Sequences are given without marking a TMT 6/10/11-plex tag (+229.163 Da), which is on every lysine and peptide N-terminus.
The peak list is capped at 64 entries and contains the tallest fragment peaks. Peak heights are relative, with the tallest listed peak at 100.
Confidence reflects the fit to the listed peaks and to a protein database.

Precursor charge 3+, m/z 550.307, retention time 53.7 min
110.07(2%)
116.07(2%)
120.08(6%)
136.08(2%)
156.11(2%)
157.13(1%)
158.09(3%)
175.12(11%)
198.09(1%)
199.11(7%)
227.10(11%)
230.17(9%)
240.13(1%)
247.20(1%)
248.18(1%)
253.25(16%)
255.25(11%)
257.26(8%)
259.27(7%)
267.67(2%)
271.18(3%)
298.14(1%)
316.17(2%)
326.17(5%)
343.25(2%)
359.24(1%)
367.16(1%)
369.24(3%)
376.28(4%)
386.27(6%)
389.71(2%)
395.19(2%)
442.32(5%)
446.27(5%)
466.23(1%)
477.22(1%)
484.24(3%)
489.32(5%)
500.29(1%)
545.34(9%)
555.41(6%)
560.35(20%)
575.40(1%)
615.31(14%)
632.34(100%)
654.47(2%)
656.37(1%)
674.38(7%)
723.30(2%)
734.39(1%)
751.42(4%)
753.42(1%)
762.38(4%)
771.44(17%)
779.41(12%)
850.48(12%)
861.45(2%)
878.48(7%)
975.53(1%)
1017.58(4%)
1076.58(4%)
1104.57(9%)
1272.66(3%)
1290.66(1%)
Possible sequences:
  RMDFVPEVSAIR [0.99]
Mods: only the fixed ones | Matched intensity: 72% | Bond coverage: 9 of 11 | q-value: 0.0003 | Precursor neutral mass: 1647.899 Da
Peak annotations: b3 (632.34); y7 (771.44); b3-NH3 (615.31); b4 (779.41); a5 (850.48); y1 (175.12); int PE (227.10); y5 (545.34); b7 (1104.57); intact tag (230.17); b5 (878.48); int PE-CO (199.11); y6 (674.38); b1 (386.27); imm. F (120.08); y4 (446.27); int VPE (326.17); a2 (489.32); a4 (751.42); y9 (1017.58); b4-NH3 (762.38); a7 (1076.58); y2-NH3 (271.18); b9-H2O (1272.66); y1-NH3 (158.09); int PEVSA (484.24); b5-NH3 (861.45); y7-H2O (753.42); b2-NH3 (500.29); y6-H2O (656.37); y3 (359.24); b6 (975.53); b9 (1290.66)

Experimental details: Origin (species): Lathyrus oleraceus subsp. oleraceus. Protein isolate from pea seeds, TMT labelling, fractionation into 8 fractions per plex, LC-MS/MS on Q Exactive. Sample conditions: material: seed protein isolate. Protease: trypsin. The measurements were made on Q Exactive.